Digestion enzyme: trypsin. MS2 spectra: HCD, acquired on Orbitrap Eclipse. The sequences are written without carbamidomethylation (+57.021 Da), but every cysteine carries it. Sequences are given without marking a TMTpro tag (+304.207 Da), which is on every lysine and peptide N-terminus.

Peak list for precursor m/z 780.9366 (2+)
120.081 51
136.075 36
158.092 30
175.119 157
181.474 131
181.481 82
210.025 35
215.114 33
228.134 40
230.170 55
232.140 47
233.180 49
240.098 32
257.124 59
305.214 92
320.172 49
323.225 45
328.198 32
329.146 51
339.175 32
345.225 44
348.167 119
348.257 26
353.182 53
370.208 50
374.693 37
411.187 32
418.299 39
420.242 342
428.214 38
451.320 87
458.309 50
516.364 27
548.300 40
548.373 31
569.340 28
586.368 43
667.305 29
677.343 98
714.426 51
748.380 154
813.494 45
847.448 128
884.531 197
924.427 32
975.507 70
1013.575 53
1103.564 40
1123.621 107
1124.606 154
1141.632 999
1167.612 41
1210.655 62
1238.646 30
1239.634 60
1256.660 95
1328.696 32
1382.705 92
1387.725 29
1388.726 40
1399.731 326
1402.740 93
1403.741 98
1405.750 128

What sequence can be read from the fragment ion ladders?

Precursor m/z 780.9366 at 2+ works out to 1559.859 Da neutral mass.

y series read C-terminus first; origin at water plus a proton (19.018):
y1 175.119: +156.101 = R
y2 232.140: +57.021 = G
y3 345.225: +113.085 = L/I
y4 458.309: +113.084 = L/I
y5 586.368: +128.059 = Q
y6 714.426: +128.058 = Q
y7 813.494: +99.068 = V
y8 884.531: +71.037 = A
y9 1013.575: +129.044 = E
y10 1141.632: +128.057 = Q
Delta (MH+ - last y): 419.23 = possibly D, after taking off the terminal +304.21

b series | from N-terminus | start H+ (1.007):
b1 420.242: +419.235 = possibly D, after taking off the terminal +304.21
b2 548.300: +128.058 = Q
b3 677.343: +129.043 = E
b4 748.380: +71.037 = A
b5 847.448: +99.068 = V
b6 975.507: +128.059 = Q
b7 1103.564: +128.057 = Q

Together the steps give [gap 419.235]QEAVQQLLGR, with each open stretch written as its mass. L = Leu or Ile.

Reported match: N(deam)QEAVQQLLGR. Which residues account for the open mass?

The gap of 419.235 is (tmtpro)-N(deam), calculated 419.234.
Total: 1559.859 Da calculated, 1559.859 Da from the precursor.

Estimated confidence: 99%
Annotation: y(1) = 175.12, y(2) = 232.14, y(3) = 345.23, y(4) = 458.31, y(5) = 586.37, y(6) = 714.43, y(7) = 813.49, y(8) = 884.53, y(9) = 1013.58, y(10) = 1141.63, b(1) = 420.24, b(2) = 548.30, b(3) = 677.34, b(4) = 748.38, b(5) = 847.45, b(6) = 975.51, b(7) = 1103.56, y(1)-NH3 = 158.09, y(2)-NH3 = 215.11, y(3)-NH3 = 328.20, y(5)-NH3 = 569.34, y(10)-H2O = 1123.62, y(10)-NH3 = 1124.61, VQ internal = 228.13, QQ internal = 257.12, QEA internal = 329.15, QQL internal = 370.21, QEAV internal = 428.21, tag ion = 305.21